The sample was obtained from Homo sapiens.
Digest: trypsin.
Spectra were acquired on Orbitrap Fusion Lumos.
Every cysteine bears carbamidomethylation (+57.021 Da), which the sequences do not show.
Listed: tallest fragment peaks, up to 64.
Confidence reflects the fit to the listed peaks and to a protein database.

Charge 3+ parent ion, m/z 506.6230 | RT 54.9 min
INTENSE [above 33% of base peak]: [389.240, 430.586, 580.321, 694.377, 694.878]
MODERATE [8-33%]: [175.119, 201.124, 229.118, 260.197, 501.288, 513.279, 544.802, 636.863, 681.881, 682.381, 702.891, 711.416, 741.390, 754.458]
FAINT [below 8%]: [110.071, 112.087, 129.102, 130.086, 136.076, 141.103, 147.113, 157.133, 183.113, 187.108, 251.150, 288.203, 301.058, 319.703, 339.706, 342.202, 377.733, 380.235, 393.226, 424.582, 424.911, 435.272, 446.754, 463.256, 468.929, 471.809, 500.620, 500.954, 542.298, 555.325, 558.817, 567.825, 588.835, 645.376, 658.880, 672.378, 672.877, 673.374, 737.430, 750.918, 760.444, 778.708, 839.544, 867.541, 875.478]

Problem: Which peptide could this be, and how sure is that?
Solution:
1. IDIAGRDVSRFLR [confident]

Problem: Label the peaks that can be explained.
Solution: y(11)^3 430.586 | y(6)^2 389.240 | y(12)-NH3^2 isotope 694.878 | y(12)-NH3^2 694.377 | y(10)-NH3^2 580.321 | y(11)-NH3^2 636.863 | b(7) 741.390 | y(1) 175.119 | b(2) 229.118 | y(12)^2 702.891 | a(2) 201.124 | prec-H2O^3 2nd isotope 501.288 | y(9)-NH3^2 544.802 | y(10)^2 588.835 | prec-H2O^3 isotope 500.954 | y(11)^2 645.376 | prec-H2O^3 500.620 | y(12)^3 468.929 | b(12)^2 2nd isotope 673.374 | b(12)^2 isotope 672.877 | y(3) 435.272 | y(7)^2 446.754 | b(12)^2 672.378 | b(10)^2 542.298 | y(6)-H2O^2 380.235 | y(7)-NH3 875.478 | R-NH3 immonium 112.087 | y(5)^2 339.706 | b(3) 342.202 | y(6)-NH3 760.444 | y(2) 288.203 | internal-VS 187.108